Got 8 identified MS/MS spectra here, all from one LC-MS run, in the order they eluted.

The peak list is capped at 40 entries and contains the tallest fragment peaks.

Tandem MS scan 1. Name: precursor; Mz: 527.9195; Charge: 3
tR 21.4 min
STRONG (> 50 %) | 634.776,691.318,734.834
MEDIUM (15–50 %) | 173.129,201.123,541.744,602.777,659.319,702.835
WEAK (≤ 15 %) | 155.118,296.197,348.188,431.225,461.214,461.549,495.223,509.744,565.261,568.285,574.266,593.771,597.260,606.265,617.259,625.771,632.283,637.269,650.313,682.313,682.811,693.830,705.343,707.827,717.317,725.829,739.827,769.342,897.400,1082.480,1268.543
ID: LSIGEGQQHHM(ox)GGSK, 99%
Interpreted peaks: 634.776 (y12(2+)), 734.834 (y14(2+)), 691.318 (y13(2+)), 602.777 (y12-CH4SO(2+)), 173.129 (a2), 659.319 (y13-CH4SO(2+)), 201.123 (b2), 702.835 (y14-CH4SO(2+)), 541.744 (y10(2+)), 606.265 (y11(2+)), 625.771 (y12-H2O(2+)), 632.283 (y6), 725.829 (y14-H2O(2+)), 769.342 (y7), 682.811 (y13-NH3(2+)), 509.744 (y10-CH4SO(2+)), 682.313 (y13-H2O(2+)), 461.549 (y13(3+) 13C), 348.188 (y4), 461.214 (y13(3+)), 296.197 (b3-H2O), 597.260 (y11-H2O(2+)), 495.223 (y5), 897.400 (y8), 574.266 (y11-CH4SO(2+)), 568.285 (y6-CH4SO), 705.343 (y7-CH4SO), 431.225 (y5-CH4SO), 1082.480 (y10), 1268.543 (y12)

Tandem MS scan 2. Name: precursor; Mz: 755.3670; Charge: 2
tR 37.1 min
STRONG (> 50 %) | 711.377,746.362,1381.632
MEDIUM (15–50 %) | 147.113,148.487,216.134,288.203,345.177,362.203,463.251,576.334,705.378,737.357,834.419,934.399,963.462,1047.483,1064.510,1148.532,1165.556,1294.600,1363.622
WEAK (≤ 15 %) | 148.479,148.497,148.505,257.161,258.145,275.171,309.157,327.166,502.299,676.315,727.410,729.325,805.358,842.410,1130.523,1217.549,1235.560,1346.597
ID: KSETTEEELTSQK, 99%
Interpreted peaks: 1381.632 (y12), 746.362 (p-H2O(2+)), 1165.556 (y10), 1294.600 (y11), 362.203 (y3), 1064.510 (y9), 463.251 (y4), 963.462 (y8), 1047.483 (b9), 934.399 (b8), 1363.622 (b12), 834.419 (y7), 147.113 (y1), 1148.532 (b10), 576.334 (y5), 216.134 (b2), 345.177 (b3), 705.378 (y6), 1130.523 (b10-H2O), 258.145 (y2-NH3), 1235.560 (b11), 1346.597 (b12-NH3), 1217.549 (b11-H2O), 805.358 (b7), 676.315 (b6), 327.166 (b3-H2O), 257.161 (y2-H2O), 275.171 (y2)

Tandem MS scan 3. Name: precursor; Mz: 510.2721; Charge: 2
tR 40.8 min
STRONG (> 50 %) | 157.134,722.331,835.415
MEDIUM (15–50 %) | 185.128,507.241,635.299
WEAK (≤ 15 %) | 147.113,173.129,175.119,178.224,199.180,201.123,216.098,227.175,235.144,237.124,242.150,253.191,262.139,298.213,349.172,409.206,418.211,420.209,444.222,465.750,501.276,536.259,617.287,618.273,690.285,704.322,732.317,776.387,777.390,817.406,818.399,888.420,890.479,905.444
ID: ALLSQSASDK, 99%
Interpreted peaks: 835.415 (y8), 722.331 (y7), 157.134 (a2), 185.128 (b2), 507.241 (y5), 635.299 (y6), 349.172 (y3), 418.211 (y8(2+)), 817.406 (y8-H2O), 298.213 (b3), 201.123 (int(LS)), 618.273 (y6-NH3), 420.209 (y4), 704.322 (y7-H2O), 147.113 (y1), 409.206 (y8-H2O(2+)), 199.180 (int(LL-CO)), 173.129 (int(LS-CO)), 227.175 (int(LL)), 216.098 (int(SQ)), 262.139 (y2), 617.287 (y6-H2O), 465.750 (y9-H2O(2+))

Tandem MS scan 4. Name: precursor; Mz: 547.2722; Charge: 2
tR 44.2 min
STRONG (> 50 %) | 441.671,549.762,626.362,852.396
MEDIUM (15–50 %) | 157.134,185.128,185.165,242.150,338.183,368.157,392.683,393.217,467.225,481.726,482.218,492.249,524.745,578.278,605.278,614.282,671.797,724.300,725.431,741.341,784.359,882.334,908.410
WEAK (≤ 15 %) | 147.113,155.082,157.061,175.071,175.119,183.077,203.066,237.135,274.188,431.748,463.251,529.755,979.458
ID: LQKDEIC(mmts)AK, 90%
Interpreted peaks: 852.396 (y7), 482.218 (y8-NH3(2+)), 724.300 (y6), 242.150 (b2), 481.726 (y8-H2O(2+)), 147.113 (y1)

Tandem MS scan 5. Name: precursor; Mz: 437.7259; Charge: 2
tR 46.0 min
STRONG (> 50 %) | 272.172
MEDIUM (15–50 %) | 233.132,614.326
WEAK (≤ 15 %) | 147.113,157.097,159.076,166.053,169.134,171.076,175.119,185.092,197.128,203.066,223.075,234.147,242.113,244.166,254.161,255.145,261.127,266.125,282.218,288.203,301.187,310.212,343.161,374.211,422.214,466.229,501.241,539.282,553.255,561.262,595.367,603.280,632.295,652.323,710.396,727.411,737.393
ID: M(ox)IINDPR, 99%
Interpreted peaks: 272.172 (y2), 233.132 (a2), 614.326 (y5), 261.127 (b2), 175.119 (y1), 539.282 (b5-CH4SO), 374.211 (b3), 501.241 (y4), 255.145 (y2-NH3), 727.411 (y6), 197.128 (b2-CH4SO), 310.212 (b3-CH4SO), 343.161 (int(IND)), 603.280 (b5), 254.161 (y2-H2O)

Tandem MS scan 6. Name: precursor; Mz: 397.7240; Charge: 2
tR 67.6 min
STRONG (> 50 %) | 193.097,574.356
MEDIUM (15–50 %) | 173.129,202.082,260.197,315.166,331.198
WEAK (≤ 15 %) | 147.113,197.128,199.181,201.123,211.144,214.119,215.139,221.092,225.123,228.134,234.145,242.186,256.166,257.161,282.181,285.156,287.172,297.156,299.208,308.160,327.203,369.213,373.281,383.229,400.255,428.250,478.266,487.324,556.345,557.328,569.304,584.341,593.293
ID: GYSNLLK, 99%
Interpreted peaks: 193.097 (a2), 574.356 (y5), 315.166 (int(SNL)), 202.082 (int(SN)), 260.197 (y2), 147.113 (y1), 221.092 (b2), 373.281 (y3), 487.324 (y4), 428.250 (int(SNLL)), 242.186 (y2-H2O), 369.213 (y6(2+)), 557.328 (y5-NH3), 228.134 (int(NL)), 297.156 (int(SNL-H2O)), 556.345 (y5-H2O)

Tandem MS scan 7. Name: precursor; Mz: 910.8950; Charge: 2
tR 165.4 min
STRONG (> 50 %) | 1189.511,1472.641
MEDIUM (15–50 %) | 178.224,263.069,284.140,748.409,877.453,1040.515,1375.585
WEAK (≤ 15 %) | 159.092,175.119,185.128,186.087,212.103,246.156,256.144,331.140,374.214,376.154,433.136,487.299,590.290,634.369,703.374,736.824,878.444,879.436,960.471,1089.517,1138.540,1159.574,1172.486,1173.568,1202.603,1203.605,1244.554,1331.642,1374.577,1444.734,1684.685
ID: FSNPWC(mmts)YENFIQAR, 99%
Interpreted peaks: 1189.511 (y9), 1472.641 (y11), 1040.515 (y8), 1375.585 (y10), 748.409 (y6), 877.453 (y7), 284.140 (int(PW)), 256.144 (int(PW-CO)), 246.156 (y2), 159.092 (immonium W), 736.824 (y11(2+)), 487.299 (y4), 175.119 (y1), 374.214 (y3), 433.136 (int(PWC(mmts))), 331.140 (b3-H2O), 212.103 (int(NP)), 634.369 (y5), 1172.486 (y9-NH3)

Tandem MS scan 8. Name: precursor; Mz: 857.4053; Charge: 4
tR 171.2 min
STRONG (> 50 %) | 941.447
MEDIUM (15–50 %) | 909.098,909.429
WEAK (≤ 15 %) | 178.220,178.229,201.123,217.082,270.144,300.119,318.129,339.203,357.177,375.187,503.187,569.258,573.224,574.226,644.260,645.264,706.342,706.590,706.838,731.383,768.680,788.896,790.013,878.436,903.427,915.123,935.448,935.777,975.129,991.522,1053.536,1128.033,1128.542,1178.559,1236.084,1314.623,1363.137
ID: SSLSETPPGTNTC(mmts)SSLNKDEEIIC(mmts)SIVRPTR, 90%
Interpreted peaks: 941.447 (y25(3+)), 909.429 (y24(3+) 13C), 909.098 (y24(3+)), 1363.137 (y24(2+)), 270.144 (b3-H2O), 975.129 (y26(3+)), 1178.559 (y20(2+)), 731.383 (y12(2+)), 788.896 (y13(2+)), 217.082 (int(SE)), 1128.542 (y19(2+) 13C), 1053.536 (y18(2+)), 201.123 (int(SL)), 318.129 (int(SET)), 1314.623 (y23(2+)), 300.119 (int(SET-H2O)), 1128.033 (y19(2+)), 357.177 (b4-H2O), 375.187 (b4)

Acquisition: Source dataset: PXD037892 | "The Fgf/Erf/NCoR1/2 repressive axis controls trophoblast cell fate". The sample under study is from Mus musculus. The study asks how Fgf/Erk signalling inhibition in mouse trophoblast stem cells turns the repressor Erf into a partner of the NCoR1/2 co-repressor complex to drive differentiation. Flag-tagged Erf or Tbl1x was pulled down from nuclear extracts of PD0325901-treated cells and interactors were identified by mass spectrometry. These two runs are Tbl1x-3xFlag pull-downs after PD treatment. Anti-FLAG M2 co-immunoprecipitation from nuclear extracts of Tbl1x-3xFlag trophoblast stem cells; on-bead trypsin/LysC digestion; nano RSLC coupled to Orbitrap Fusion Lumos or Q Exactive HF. Sample conditions: strain: TSGFP trophoblast stem cell line; material: trophoblast stem cells; genotype: Tbl1x-3xFlag overexpression; treatment: PD0325901; dose: 3 µM; extract: anti-FLAG co-immunoprecipitation of nuclear extract, on-bead digest; method: Orbitrap Fusion Lumos. The protease here was trypsin. The fragments were produced by HCD.